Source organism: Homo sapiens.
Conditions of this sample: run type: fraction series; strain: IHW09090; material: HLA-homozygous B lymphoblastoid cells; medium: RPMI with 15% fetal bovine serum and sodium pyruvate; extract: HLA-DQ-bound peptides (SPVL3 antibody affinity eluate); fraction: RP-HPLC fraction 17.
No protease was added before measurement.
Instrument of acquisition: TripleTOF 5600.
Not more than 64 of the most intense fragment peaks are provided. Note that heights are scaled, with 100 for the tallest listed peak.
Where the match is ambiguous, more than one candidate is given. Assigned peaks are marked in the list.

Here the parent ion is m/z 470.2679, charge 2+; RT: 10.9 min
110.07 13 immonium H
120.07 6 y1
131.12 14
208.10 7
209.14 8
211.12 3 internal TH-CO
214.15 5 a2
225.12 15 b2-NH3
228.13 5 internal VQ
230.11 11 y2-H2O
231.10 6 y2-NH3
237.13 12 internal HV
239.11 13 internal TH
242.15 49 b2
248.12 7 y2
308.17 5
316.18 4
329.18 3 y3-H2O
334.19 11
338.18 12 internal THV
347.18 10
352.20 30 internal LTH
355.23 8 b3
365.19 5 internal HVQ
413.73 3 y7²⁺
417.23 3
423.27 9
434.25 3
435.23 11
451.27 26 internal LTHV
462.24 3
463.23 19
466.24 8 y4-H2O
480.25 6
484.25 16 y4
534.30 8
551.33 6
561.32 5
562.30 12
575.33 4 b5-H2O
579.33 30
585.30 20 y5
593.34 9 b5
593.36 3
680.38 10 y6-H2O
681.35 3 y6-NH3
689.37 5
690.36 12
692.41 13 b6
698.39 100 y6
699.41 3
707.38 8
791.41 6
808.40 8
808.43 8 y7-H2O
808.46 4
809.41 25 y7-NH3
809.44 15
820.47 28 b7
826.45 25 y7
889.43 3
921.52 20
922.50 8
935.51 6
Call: IQLTHVQT
Probability: 90%
Elemental formula: C41H70N12O13 | Precursor error: +2.9 ppm | Explained intensity: 65% | Measured neutral mass: 938.521 Da